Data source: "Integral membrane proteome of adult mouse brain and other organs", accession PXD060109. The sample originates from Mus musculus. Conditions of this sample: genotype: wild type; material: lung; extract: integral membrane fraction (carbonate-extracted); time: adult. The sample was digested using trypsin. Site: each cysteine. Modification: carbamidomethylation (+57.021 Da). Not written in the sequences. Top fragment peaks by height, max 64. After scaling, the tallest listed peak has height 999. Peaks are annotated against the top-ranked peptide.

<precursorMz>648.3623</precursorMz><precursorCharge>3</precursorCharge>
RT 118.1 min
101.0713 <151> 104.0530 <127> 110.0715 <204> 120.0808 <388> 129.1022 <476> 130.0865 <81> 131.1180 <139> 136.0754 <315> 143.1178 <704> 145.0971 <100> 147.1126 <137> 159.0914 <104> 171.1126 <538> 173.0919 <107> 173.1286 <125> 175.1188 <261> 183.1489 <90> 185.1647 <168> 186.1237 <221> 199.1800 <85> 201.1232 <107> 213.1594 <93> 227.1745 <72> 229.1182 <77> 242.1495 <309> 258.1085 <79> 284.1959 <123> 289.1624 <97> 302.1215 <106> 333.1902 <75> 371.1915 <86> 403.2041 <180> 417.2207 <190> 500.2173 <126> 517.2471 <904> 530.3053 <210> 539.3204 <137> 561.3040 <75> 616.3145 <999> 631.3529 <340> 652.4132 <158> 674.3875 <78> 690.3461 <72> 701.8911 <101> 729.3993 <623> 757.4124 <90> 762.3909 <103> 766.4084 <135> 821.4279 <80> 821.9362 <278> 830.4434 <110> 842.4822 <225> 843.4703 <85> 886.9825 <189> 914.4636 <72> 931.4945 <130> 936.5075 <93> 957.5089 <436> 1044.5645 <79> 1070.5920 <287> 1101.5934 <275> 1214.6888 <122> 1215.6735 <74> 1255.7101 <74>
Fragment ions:
m/z 101.07: imm. Q
m/z 120.08: imm. F
m/z 143.12: a2
m/z 171.11: b2
m/z 175.12: y1
m/z 185.16: internal-VL-CO
m/z 186.12: internal-GK
m/z 199.18: internal-IL-CO
m/z 201.12: internal-ID-CO
m/z 213.16: internal-VL
m/z 227.17: internal-IL
m/z 229.12: internal-ID
m/z 242.15: internal-LQ
m/z 258.11: internal-QE
m/z 284.20: b3
m/z 289.16: y3
m/z 333.19: internal-FGK
m/z 371.19: internal-LQE
m/z 403.20: y4
m/z 500.22: y5-NH3
m/z 517.25: y5
m/z 616.31: y6
m/z 701.89: y13 2+
m/z 729.40: y7
m/z 757.41: y14-H2O 2+
m/z 766.41: y14 2+
m/z 821.94: y15-NH3 2+
m/z 830.44: y15 2+
m/z 842.48: y8
m/z 886.98: y16 2+
m/z 957.51: y9
m/z 1070.59: y10
m/z 1101.59: b10
m/z 1255.71: y12
Peptide matches:
  AVLQEFGKIDILVNNGGR: firm
Modified residues: none
Precursor error: +0.8 ppm
Matched intensity: 67%
Bond coverage: 14 of 17
Protein match: Dehydrogenase/reductase SDR family member 7 (Dhrs7, Q9CXR1)
Residues: 124-141
Organism: Mus musculus
Order not fixed by the main ion series: A1-V2, G7-K8
Probable second peptide in the scan: IPLSQLLTSDNMTINQR, 3+, precursor 648.68. Ions: y3 417.22, y4 530.31, b5 539.32, y5 631.35, y6 762.39